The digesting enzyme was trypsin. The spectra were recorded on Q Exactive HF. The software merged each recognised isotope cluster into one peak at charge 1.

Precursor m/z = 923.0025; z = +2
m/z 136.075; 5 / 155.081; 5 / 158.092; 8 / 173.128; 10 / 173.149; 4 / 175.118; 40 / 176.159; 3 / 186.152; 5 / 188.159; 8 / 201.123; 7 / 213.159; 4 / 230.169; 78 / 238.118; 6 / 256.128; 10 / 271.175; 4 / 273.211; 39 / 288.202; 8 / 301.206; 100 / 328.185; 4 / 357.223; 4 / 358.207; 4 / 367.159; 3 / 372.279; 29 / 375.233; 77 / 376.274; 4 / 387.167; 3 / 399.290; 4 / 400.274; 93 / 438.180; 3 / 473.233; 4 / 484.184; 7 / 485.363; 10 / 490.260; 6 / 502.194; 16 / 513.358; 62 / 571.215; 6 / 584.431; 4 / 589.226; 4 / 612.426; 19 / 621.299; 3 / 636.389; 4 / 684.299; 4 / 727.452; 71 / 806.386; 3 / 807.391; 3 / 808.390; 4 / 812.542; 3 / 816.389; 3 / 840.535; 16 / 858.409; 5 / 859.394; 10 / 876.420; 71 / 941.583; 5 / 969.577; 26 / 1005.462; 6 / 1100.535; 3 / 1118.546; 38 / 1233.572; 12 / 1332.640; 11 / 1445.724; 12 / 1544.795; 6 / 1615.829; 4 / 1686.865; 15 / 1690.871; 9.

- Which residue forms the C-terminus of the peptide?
  R (arginine).

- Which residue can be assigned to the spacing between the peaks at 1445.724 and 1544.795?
  The spacing of 99.071 matches valine (V), whose residue mass is 99.068.

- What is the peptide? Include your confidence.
  [TMT6plex]-AVLVDLEPGTMDSIR
Estimated probability: 0.99

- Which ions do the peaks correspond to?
  175.118,y1 +R
288.202,y2 +I
375.233,y3 +S
490.260,y4 +D
621.299,y5 +M
876.420,y8 +PGT
1005.462,y9 +E
1118.546,y10 +L
1233.572,y11 +D
1332.640,y12 +V
1445.724,y13 +L
1544.795,y14 +V
301.206,b1 +[TMT6plex]-A
400.274,b2 +V
513.358,b3 +L
612.426,b4 +V
727.452,b5 +D
840.535,b6 +L
969.577,b7 +E
158.092,y1-NH3
271.175,y2-NH3
357.223,y3-H2O
358.207,y3-NH3
473.233,y4-NH3
858.409,y8-H2O
859.394,y8-NH3
1100.535,y10-H2O
273.211,a1
372.279,a2
485.363,a3
584.431,a4
812.542,a6
941.583,a7
155.081,internal-PG
173.128,internal-SI-CO
201.123,internal-SI
213.159,internal-VL
238.118,internal-PGT-H2O
256.128,internal-PGT
328.185,internal-LVD
387.167,internal-PGTM
502.194,internal-PGTMD
589.226,internal-PGTMDS
230.169,intact tag

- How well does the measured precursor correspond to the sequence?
  That is an error of -0.6 ppm, since the calculated m/z is 923.0031.

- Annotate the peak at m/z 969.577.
  The ion b7 accounts for m/z 969.577: the first 7 residues (AVLVDLE), charge 1+.

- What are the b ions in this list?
  b1, b2, b3, b4, b5, b6 and b7.